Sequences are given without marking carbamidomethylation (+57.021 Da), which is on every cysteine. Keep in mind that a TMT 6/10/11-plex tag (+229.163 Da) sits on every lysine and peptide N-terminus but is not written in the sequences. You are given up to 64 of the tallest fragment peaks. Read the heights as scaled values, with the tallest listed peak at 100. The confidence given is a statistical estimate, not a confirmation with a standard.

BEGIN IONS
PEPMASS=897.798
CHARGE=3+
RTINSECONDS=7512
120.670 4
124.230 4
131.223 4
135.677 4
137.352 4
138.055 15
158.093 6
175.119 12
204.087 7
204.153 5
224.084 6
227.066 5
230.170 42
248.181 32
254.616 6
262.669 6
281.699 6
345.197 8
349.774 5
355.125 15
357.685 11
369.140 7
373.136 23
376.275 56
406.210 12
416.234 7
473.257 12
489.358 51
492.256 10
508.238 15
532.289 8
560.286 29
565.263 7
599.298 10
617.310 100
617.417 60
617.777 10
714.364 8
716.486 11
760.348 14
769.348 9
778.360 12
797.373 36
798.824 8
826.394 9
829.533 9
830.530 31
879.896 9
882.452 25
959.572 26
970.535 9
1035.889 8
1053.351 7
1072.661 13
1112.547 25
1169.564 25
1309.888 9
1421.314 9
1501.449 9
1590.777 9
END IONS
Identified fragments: y1 376.28, y2 489.36, y3 617.42, y4 716.49, y5 830.53, y6 959.57, y7 1072.66, b1 345.20, b2 416.23, b3 473.26, b4 560.29, b5 617.31, b6 714.36, b8 882.45, b10 1112.55, b11 1169.56, b5-H2O 599.30, intact tag 230.17
Plausible peptides:
- DAGSGPPATEGSM[+15.9949]DTLENVQLK (0.90)
PTMs: oxidation on M13
Theoretical neutral mass: 2690.3475 Da
Share of listed intensity explained: 56%
Cleavages seen: 16 of 21
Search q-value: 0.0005
Protein match: Testis-specific Y-encoded-like protein 5 (TSPYL5, Q86VY4)
Position in protein: 190-211
Neutral mass: 2690.372 Da
Order not fixed by the main ion series: P7-A8, T9-E10, S12-T15

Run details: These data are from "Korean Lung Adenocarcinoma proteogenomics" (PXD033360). Species: Homo sapiens. Conditions of this sample: material: lung tissue; clinical group: never-smoker lung adenocarcinoma without EGFR or ALK alteration; extract: tryptic peptides, high-pH reversed-phase fraction, global proteome; fraction: 22. Digestion enzyme: trypsin. Acquisition: HCD on Q Exactive.